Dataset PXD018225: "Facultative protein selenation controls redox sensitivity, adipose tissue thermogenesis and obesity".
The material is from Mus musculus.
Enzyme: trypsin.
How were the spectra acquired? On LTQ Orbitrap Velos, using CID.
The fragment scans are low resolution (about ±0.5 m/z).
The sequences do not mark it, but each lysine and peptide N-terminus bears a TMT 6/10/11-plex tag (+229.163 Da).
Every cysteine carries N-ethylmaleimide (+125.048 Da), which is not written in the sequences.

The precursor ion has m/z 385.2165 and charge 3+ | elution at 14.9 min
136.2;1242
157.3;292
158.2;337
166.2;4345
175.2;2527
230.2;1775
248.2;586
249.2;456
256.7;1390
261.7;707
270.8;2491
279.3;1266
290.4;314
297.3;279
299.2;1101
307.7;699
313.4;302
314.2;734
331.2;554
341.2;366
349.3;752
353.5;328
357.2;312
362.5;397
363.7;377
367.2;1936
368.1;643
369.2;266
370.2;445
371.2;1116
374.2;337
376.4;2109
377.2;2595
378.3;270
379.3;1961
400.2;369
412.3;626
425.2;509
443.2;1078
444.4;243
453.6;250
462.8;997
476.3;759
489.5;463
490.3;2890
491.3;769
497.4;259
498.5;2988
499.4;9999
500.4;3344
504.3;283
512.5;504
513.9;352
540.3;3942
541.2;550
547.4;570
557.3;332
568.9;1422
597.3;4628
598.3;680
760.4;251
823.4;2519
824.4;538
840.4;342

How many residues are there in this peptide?
It contains 7 residues.

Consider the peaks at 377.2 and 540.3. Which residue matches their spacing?
Observed 163.1, residue mass 163.1, matched to tyrosine (Y).

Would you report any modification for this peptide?
No, there is none to report.

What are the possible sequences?
FYGPERR, near certain, 99%

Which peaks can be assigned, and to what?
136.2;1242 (immonium Y)
157.3;292 (?)
158.2;337 (?)
166.2;4345 (y2^2)
175.2;2527 (y1)
230.2;1775 (?)
248.2;586 (?)
249.2;456 (?)
256.7;1390 (?)
261.7;707 (?)
270.8;2491 (?)
279.3;1266 (y4^2)
290.4;314 (?)
297.3;279 (?)
299.2;1101 (?)
307.7;699 (y5^2)
313.4;302 (?)
314.2;734 (y2-17)
331.2;554 (y2)
341.2;366 (?)
349.3;752 (a1)
353.5;328 (?)
357.2;312 (?)
362.5;397 (?)
363.7;377 (?)
367.2;1936 (?)
368.1;643 (?)
369.2;266 (?)
370.2;445 (?)
371.2;1116 (?)
374.2;337 (?)
376.4;2109 (?)
377.2;2595 (b1)
378.3;270 (b1+i)
379.3;1961 (prec-18^3)
400.2;369 (?)
412.3;626 (b5^2)
425.2;509 (?)
443.2;1078 (y3-17)
444.4;243 (y3-17+i)
453.6;250 (?)
462.8;997 (?)
476.3;759 (?)
489.5;463 (?)
490.3;2890 (b6^2)
491.3;769 (?)
497.4;259 (?)
498.5;2988 (?)
499.4;9999 (?)
500.4;3344 (?)
504.3;283 (?)
512.5;504 (?)
513.9;352 (?)
540.3;3942 (b2)
541.2;550 (b2+i)
547.4;570 (?)
557.3;332 (y4)
568.9;1422 (?)
597.3;4628 (b3)
598.3;680 (b3+i)
760.4;251 (?)
823.4;2519 (b5)
824.4;538 (b5+i)
840.4;342 (?)

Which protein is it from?
Peroxiredoxin-like 2A (Prxl2a, Q9CYH2), residues 129 to 135.

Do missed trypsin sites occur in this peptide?
The chain stayed uncut after R6, which makes 1.

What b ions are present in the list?
b1, b2, b3, b5 and b6.